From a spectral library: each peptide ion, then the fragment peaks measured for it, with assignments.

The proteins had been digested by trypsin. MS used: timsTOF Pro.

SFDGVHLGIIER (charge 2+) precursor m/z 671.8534
223.1515,9
237.1316,6 internal-VH
261.1601,6
304.1583,9 y2
315.1995,8
348.1090,6
407.1461,15 b4
417.2410,11 y3
419.2483,25 y7++
422.2542,7
460.2140,16
469.2877,6
473.7629,10
478.2233,25
489.2866,7
497.2944,17 y9++
498.2886,14
530.3215,9 y4
554.8015,23 y10++
587.3472,77 y5
598.2609,10
615.2803,16 a6
628.8419,16
629.3445,17
643.2708,27 b6
645.3281,7
662.8376,7 precursor-H2O++
700.4236,56 y6
728.3651,11 a7
756.3632,16 b7
761.3908,7
813.3871,6 b8
837.4820,100 y7
849.4825,6
926.4613,13 b9
928.4708,15
936.5563,10 y8
972.5131,5
1040.5458,6
1108.6008,12 y10
How sure: 0.99

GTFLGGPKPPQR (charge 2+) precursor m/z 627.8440
288.1350,14 b3-H2O
311.1655,8
320.1950,7
324.1749,9
341.1765,10
372.0826,9
390.2251,12 y7++
444.1855,12
448.1445,8
493.7071,10
494.2815,12
495.2750,8
497.2769,100 y4
513.7841,8
530.2130,7
533.2624,9 b6
548.8065,23 y10++
557.3128,10
566.2013,7
572.7487,8
573.2948,7
583.3453,8
599.3343,19 y11++
609.3456,7
618.8406,8 precursor-H2O++
668.3480,8
712.2054,9
722.4075,7
722.4283,30 y6
736.2444,7
759.4202,8
779.4318,14
779.4506,23 y7
836.4658,77 y8
837.4644,94 b9-H2O
839.4791,8
844.4271,8
950.5425,21
1080.5779,7 b11
1096.6147,12 y10
How sure: 0.99

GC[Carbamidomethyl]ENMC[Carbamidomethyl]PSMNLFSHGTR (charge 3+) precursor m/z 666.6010
243.1084,26
397.1024,28
406.1151,28 internal-NMC[Carbamidomethyl]
409.1800,27
414.1610,26
461.1507,28 b4
499.1511,42
516.1824,53
532.7579,29
552.8818,41
555.1571,35
557.2695,51 y5
592.1802,28 b5
606.5295,26
609.2060,30
623.7944,73 y11++
624.2936,82 y11++ 13C
636.5325,28
642.8586,29
644.3170,44
646.9176,26
651.8769,31
662.6281,54
668.6362,26
703.8156,93 y12++
704.3381,100 y6
704.8047,27
734.3216,28
769.3298,31 y13++
796.3836,52
800.3331,28
808.4312,30
817.4266,47 y7
818.4269,69
826.8448,31
883.3812,52
890.8675,36 y15++
932.4711,30
973.4925,32
1149.5360,46 y10
How sure: 0.99